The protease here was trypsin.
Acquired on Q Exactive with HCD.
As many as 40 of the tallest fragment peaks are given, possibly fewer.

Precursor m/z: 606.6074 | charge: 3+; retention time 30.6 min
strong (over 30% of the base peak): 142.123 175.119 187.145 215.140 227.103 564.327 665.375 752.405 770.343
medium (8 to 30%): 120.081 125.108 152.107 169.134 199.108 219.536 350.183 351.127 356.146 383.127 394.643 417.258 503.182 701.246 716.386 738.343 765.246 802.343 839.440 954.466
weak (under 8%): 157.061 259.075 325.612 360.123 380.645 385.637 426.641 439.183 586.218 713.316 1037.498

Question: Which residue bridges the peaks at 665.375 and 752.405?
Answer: The gap equals 87.030 and corresponds to serine (S), which has a residue mass of 87.032.

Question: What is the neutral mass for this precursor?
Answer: (m/z − 1.00728) × 3 = 1816.800 Da.

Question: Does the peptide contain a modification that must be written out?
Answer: Yes. Mods: oxidation on M6, oxidation on M7 and a diglycine remnant of ubiquitin on K13.

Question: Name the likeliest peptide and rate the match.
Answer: LTPEEM[Oxidation]M[Oxidation]DSSTFK[GG]R (99%)

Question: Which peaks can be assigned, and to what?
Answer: F immonium (120.081), y1 (175.119), a2 (187.145), internal TP (199.108), b2 (215.140), internal PE (227.103), internal PEE (356.146), y2 (417.258), internal PEEM[Oxidation] (503.182), y3 (564.327), y4 (665.375), y5 (752.405), internal PEEM[Oxidation]M[Oxidation]D (765.246), y12-CH4SO++ (770.343), y12++ (802.343), y6 (839.440), y7 (954.466), y8-CH4SO (1037.498)

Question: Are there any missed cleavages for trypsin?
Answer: Zero missed sites.

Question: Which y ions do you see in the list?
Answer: y1, y2, y3, y4, y5, y6, y7 and y12.

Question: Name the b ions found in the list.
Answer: b2.

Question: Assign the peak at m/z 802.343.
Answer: The peak at m/z 802.343 is y12++: the last 12 residues (PEEMMDSSTFKR), charge 2+.